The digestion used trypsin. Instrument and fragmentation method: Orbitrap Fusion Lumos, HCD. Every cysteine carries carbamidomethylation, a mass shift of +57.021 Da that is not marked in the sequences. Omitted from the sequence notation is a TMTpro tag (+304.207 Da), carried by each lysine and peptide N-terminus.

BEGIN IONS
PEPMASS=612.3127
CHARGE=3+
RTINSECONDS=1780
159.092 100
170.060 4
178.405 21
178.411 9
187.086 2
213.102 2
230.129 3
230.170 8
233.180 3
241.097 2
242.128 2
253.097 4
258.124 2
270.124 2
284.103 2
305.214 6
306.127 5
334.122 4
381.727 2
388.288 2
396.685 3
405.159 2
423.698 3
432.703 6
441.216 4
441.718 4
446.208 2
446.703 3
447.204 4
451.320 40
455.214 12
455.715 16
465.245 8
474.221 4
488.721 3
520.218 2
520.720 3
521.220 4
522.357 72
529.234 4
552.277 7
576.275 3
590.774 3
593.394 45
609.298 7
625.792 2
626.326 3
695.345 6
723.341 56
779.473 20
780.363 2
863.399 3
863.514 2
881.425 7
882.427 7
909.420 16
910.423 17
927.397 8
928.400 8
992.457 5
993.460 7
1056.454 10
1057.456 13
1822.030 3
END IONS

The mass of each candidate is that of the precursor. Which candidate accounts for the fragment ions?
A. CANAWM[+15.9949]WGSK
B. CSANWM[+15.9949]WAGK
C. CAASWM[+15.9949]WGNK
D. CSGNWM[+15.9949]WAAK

D: CSGNWM[+15.9949]WAAK. Matched ions (b and y): 2 for A, 3 for B, 2 for C and 10 for D.

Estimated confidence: 0.99
Identified fragments:
imm W 159.092
internal WA-CO 230.129
internal WA 258.124
intact tag 305.214
internal WM[+15.9949]-CO 306.127
internal WM[+15.9949] 334.122
y4-NH3²⁺ 381.727
internal M[+15.9949]WA 405.159
y1 451.320
b1 465.245
y2 522.357
b2 552.277
y3 593.394
b3 609.298
a4 695.345
b4 723.341
y4 779.473
a5 881.425
a5+i 882.427
b5 909.420
b5+i 910.423
b6-CH4SO 992.457
b6 1056.454